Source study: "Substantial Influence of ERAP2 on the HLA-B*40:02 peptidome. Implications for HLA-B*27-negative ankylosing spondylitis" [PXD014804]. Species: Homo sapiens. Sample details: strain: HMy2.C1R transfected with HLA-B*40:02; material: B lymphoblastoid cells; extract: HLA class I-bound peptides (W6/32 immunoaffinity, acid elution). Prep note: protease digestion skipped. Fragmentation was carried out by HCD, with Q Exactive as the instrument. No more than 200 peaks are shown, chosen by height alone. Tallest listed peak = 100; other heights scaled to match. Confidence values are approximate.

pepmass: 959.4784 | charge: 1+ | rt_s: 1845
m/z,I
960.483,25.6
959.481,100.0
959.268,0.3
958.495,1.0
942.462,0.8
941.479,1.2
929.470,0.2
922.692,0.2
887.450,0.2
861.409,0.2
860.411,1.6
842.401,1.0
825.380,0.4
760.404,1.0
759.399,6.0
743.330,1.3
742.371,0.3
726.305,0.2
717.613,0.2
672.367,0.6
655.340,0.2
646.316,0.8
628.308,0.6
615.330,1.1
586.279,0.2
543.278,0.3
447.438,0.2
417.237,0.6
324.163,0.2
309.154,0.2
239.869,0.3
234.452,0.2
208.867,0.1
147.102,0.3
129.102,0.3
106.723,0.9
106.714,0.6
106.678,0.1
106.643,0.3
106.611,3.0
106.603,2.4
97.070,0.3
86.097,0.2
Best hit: AESPSRDVV (confidence 0.99)
PTMs: none
Theoretical neutral mass: 958.4720 Da
Error: -0.9 ppm
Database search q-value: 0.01
Protein: BCAS3 microtubule associated cell migration factor (BCAS3, Q9H6U6)
Position in protein: 867-875
Taxon: Homo sapiens
Precursor neutral mass: 958.471 Da
Ion assignments: p at 959.481, p+i at 960.483, y7 at 759.399, b7 at 743.330, b8 at 842.401, y7+i at 760.404, b6 at 628.308, y6 at 672.367, b8-NH3 at 825.380, y7-NH3 at 742.371, y6-NH3 at 655.340, b7-NH3 at 726.305